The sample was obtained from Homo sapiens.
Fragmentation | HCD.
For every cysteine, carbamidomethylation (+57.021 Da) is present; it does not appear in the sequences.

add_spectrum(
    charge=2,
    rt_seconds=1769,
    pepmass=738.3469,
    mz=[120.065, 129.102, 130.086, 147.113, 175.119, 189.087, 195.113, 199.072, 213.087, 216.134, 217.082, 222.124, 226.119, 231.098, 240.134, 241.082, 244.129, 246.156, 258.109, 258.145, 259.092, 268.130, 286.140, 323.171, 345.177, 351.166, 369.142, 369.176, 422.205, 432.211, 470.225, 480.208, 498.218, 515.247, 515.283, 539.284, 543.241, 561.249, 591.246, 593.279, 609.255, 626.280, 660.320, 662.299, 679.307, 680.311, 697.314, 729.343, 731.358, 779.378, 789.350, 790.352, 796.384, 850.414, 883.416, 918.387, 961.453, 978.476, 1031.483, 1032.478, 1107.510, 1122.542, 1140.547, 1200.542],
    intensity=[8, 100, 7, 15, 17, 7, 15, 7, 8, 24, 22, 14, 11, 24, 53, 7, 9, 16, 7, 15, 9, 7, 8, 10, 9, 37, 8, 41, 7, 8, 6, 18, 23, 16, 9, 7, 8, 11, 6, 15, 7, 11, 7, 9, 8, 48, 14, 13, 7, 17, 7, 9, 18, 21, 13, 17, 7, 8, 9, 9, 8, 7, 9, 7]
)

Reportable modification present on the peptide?
Yes; cyclisation to pyroglutamate on the N-terminus.

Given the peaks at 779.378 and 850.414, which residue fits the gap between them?
The step is 71.036; alanine (A) has residue mass 71.037 and matches it.

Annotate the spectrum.
120.07 -> y1 | 189.09 -> internal ES-CO | 199.07 -> internal ES-H2O | 216.13 -> internal SK | 217.08 -> internal ES | 222.12 -> b2-H2O | 231.10 -> y2-H2O | 240.13 -> b2 | 241.08 -> internal EE-H2O | 258.11 -> internal EQ | 258.15 -> internal KE | 259.09 -> internal EE | 345.18 -> internal SKE | 351.17 -> b3-H2O | 369.18 -> b3 | 432.21 -> internal SKES | 470.23 -> a4 | 480.21 -> b4-H2O | 498.22 -> b4 | 515.25 -> internal KEEQ | 593.28 -> y5 | 609.26 -> b5-NH3 | 626.28 -> b5 | 662.30 -> y6-H2O | 679.31 -> b6-H2O | 680.31 -> y6 | 697.31 -> b6 | 729.34 -> precursor-H2O++ | 779.38 -> y7 | 796.38 -> b7 | 850.41 -> y8 | 883.42 -> b8 | 961.45 -> y9-NH3 | 978.48 -> y9 | 1107.51 -> y10 | 1122.54 -> b10-H2O | 1140.55 -> b10

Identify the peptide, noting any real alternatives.
[-17.0265]-QKEEQAVSKESET, 99%

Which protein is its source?
Ankyrin-2 (ANK2, Q01484), residues 3693 to 3705.

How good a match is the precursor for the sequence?
We calculate m/z 738.3466, so the error is +0.3 ppm.

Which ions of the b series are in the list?
b2, b3, b4, b5, b6, b7, b8 and b10.